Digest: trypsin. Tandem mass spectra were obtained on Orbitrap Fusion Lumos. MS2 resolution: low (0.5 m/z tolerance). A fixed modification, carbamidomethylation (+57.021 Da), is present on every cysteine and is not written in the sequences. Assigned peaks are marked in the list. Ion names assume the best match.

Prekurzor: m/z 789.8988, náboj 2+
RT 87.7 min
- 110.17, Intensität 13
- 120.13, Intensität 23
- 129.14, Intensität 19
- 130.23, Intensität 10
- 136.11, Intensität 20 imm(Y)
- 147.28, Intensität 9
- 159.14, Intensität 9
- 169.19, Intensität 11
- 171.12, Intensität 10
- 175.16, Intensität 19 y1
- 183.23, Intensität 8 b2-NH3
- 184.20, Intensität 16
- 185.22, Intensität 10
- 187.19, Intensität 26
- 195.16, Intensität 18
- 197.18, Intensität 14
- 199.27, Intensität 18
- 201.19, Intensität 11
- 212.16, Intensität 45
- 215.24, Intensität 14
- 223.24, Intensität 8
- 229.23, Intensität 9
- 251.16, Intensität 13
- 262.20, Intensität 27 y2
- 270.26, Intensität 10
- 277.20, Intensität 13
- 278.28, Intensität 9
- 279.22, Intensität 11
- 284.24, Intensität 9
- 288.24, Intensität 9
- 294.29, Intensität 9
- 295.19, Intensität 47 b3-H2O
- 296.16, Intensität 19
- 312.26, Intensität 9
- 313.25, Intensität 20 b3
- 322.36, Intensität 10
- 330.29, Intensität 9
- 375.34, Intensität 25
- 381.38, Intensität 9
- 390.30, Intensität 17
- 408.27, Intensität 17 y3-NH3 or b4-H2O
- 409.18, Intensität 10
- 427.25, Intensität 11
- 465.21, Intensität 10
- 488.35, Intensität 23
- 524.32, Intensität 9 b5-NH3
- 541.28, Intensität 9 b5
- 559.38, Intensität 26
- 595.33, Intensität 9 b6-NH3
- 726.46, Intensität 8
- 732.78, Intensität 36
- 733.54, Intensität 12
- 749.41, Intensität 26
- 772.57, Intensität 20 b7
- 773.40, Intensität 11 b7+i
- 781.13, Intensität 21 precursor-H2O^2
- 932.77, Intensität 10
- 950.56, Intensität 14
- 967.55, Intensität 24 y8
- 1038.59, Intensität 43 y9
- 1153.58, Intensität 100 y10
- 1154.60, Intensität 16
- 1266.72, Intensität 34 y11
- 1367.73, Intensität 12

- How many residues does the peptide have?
  Residue count: 14.

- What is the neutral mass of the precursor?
  Neutral mass = 2 × (m/z − 1.00728) = 1577.783 Da.

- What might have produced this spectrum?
  QALIDACALTPYSR, very strong